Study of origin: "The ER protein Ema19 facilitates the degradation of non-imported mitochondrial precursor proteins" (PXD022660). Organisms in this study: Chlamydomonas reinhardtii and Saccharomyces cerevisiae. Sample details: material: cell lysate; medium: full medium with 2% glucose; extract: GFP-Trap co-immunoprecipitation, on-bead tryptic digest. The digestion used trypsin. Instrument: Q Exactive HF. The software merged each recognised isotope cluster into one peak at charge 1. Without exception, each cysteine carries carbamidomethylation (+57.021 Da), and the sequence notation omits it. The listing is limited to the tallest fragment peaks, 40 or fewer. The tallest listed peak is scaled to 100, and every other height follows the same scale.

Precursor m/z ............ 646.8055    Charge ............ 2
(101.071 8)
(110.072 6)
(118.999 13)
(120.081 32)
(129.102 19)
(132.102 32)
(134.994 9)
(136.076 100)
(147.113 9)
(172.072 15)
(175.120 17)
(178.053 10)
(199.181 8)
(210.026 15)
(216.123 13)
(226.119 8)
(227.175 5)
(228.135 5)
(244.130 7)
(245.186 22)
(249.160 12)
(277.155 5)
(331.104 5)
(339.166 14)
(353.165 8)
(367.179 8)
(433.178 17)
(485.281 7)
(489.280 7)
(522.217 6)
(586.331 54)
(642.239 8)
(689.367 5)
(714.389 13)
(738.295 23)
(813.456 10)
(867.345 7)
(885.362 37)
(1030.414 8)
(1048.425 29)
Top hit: DKYDTDFYIL
Conf.: near certain
Other possibilities: n/a
Formula: C61H85N11O20 | Error: -0.6 ppm | Matched intensity: 52% | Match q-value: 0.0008 | Species: Saccharomyces cerevisiae | Neutral mass: 1291.596 Da | Termini: one end was not made by the enzyme | Order not fixed by the main ion series: D1-K2, Y3-D4, T5-D6
Peaks accounted for: 132.102 [y1]; 245.186 [y2]; 244.130 [b2]; 522.217 [b4]; 738.295 [b6]; 885.362 [b7]; 1048.425 [b8]; 227.175 [y2-H2O]; 226.119 [b2-H2O]; 867.345 [b7-H2O]; 1030.414 [b8-H2O]; 249.160 [int(YI-CO)]; 277.155 [int(YI)]; 120.081 [Imm-F]; 136.076 [Imm-Y]